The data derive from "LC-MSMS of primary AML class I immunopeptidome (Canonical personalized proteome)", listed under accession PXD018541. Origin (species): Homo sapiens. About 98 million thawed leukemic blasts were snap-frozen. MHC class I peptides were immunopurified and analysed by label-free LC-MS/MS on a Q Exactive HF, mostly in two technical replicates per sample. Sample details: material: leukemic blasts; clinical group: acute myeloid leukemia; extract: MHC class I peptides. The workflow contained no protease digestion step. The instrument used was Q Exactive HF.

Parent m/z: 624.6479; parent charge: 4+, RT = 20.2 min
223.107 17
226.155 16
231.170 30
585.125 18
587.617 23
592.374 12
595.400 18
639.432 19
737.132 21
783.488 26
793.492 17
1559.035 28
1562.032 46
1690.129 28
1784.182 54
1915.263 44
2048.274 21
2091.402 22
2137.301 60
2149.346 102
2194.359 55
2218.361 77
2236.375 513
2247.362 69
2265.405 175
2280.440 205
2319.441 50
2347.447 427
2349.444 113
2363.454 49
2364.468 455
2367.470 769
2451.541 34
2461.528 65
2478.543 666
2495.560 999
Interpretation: KSYTTPKKNKHKRKKVKLAVL (0.90)
PTMs: none
Chemical formula: C114H203N35O27
Precursor mass error: +1.5 ppm
Cleavages seen: 8 of 20
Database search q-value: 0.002
Precursor neutral mass: 2494.562 Da
Order not shown by the fragments: Y3-T5, P6-K7, N9-L18
Assignments: 226.155 [internal PK] | 231.170 [y2] | 1562.032 [y13] | 1690.129 [y14] | 1915.263 [y16] | 2194.359 [b18] | 2265.405 [b19] | 2280.440 [y19] | 2347.447 [b20-NH3] | 2349.444 [y20-H2O] | 2364.468 [b20] | 2367.470 [y20] | 2495.560 [precursor]